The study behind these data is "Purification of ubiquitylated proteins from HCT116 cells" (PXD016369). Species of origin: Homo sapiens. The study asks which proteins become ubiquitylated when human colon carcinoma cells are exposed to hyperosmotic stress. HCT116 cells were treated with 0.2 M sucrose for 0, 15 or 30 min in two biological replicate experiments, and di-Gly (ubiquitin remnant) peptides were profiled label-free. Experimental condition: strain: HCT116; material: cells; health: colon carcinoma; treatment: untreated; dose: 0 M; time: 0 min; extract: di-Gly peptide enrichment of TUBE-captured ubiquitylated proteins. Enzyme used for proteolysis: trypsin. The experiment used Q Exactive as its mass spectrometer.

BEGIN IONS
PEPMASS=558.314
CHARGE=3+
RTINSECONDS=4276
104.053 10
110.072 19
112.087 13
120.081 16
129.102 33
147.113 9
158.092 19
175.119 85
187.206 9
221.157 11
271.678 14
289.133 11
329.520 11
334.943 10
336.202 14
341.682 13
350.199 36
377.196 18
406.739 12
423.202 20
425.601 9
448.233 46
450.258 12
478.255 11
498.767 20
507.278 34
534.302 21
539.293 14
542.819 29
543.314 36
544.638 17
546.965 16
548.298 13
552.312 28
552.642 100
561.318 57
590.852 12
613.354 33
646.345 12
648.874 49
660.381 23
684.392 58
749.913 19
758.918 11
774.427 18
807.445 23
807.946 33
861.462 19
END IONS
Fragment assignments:
* 175.119 = y1 +R
* 377.196 = y3 +AM
* 448.233 = y4 +A
* 561.318 = y5 +L
* 660.381 = y6 +V
* 774.427 = y7 +N
* 861.462 = y8 +S
* 758.918 = y13++
* 221.157 = b3++ +RKR
* 350.199 = b5++ +EE
* 406.739 = b6++ +L
* 450.258 = b7++ +S
* 507.278 = b8++ +N
* 613.354 = b10++ +VL
* 648.874 = b11++ +A
* 684.392 = b12++ +A
* 749.913 = b13++ +M
* 158.092 = y1-NH3
* 289.133 = y2-NH3
* 341.682 = b5-NH3++
* 498.767 = b8-NH3++
* 548.298 = b9-NH3++
* 552.312 = precursor-H2O+++
* 552.642 = precursor-NH3+++
* 104.053 = imm(M)
* 112.087 = imm(R-NH3)
Peptide matches:
  RKREELSNVLAAMR, high
Modified residues: none
Calculated monoisotopic mass: 1671.9203 Da
Explained intensity: 66%
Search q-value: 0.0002
Protein: Large ribosomal subunit protein eL36 (RPL36, Q9Y3U8)
Protein positions: 85-98
Protein's organism: Homo sapiens
Residues the ladder does not order: K2-R3